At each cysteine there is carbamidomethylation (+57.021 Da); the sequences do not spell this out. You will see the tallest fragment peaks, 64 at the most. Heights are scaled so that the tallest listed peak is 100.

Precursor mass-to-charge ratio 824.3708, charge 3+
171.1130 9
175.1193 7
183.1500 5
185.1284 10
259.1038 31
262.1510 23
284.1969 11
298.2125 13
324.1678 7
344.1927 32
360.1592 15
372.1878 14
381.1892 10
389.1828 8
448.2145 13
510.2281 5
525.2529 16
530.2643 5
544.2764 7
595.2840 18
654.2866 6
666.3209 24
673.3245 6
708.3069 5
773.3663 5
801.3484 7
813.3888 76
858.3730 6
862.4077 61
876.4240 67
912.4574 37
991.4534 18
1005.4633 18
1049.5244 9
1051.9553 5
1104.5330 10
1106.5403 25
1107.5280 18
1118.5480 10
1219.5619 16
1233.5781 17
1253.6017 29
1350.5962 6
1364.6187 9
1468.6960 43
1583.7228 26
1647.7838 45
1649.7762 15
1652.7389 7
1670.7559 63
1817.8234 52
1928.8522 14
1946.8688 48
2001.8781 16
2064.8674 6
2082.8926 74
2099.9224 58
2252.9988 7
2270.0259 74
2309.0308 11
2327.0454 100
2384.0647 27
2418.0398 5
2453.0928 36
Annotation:
175.1193	y1 +R
262.1510	y2 +S
448.2145	y4 +GE
595.2840	y5 +F
666.3209	y6 +A
813.3888	y7 +F
912.4574	y8 +V
1049.5244	y9 +H
1106.5403	y10 +G
1253.6017	y11 +F
1468.6960	y13 +SQ
1583.7228	y14 +D
1670.7559	y15 +S
1817.8234	y16 +F
1946.8688	y17 +E
2099.9224	y18 +H[Oxidation]
2270.0259	y20 +GI
2327.0454	y21 +G
2384.0647	y22 +G
259.1038	b4
372.1878	b5 +I
654.2866	b7 +H[Oxidation]E
801.3484	b8 +F
1652.7389	y15-H2O
1928.8522	y17-H2O
2082.8926	y18-NH3
2252.9988	y20-NH3
2309.0308	y21-H2O
344.1927	a5
171.1130	GI internal
324.1678	GIH[Oxidation] internal
381.1892	GGIH[Oxidation] internal
Call: SGGGIH[Oxidation]EFSDSQFGHVFAFGESR
Match confidence: 0.90
Elemental formula: C109H151N31O36; Precursor mass error: -1.3 ppm; Bond coverage: 20 of 22; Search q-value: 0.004; Neutral mass: 2470.091 Da; Order not shown by the fragments: S11-Q12, G20-E21

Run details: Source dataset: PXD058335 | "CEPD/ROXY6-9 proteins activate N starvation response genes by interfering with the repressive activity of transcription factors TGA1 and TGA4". The sample material stems from Arabidopsis thaliana. Conditions of this sample: strain: Col-0; material: root; treatment: biotin 150 µM, 1 h; extract: streptavidin pull-down of biotinylated proteins. Protease for the digest: trypsin. Spectrometer: Q Exactive HF. Fragment peaks have been charge-reduced to 1+ wherever their charge could be determined.